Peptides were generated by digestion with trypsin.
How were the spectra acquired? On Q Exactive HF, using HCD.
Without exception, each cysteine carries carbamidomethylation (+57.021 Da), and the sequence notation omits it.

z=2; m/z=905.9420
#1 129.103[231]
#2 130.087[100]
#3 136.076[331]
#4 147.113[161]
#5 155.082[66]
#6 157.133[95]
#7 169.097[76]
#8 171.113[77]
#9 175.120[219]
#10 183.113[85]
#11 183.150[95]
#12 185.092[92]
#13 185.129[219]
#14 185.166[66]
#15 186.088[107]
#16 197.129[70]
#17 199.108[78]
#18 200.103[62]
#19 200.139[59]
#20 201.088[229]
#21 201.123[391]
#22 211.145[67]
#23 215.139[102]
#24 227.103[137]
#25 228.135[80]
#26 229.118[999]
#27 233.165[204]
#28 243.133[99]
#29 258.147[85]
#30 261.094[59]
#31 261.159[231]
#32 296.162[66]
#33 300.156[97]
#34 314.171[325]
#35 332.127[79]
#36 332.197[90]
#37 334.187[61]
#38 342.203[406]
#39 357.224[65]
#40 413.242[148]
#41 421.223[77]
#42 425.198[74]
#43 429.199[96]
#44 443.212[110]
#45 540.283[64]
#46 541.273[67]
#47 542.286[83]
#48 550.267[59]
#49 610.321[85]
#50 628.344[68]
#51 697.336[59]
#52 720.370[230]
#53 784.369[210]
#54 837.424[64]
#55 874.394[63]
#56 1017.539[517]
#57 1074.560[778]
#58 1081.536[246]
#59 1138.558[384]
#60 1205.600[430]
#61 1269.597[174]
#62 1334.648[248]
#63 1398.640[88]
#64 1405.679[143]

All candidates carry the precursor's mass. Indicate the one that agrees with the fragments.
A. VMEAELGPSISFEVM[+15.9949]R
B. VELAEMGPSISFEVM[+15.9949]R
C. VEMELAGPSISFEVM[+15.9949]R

B, namely VELAEMGPSISFEVM[+15.9949]R.

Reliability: near certain, 99%
Marked peaks: y1 at 175.120, a2 at 201.123, b2 at 229.118, internal ELA-H2O at 296.162, internal ELA at 314.171, internal AEM at 332.127, b3 at 342.203, y3-CH4SO at 357.224, b4 at 413.242, y3 at 421.223, internal ELAE at 443.212, y9^2 at 541.273, b5 at 542.286, y4 at 550.267, y5 at 697.336, y6-CH4SO at 720.370, y6 at 784.369, y9-CH4SO at 1017.539, y10-CH4SO at 1074.560, y9 at 1081.536, y10 at 1138.558, y11-CH4SO at 1205.600, y11 at 1269.597, y12-CH4SO at 1334.648, y12 at 1398.640, y13-CH4SO at 1405.679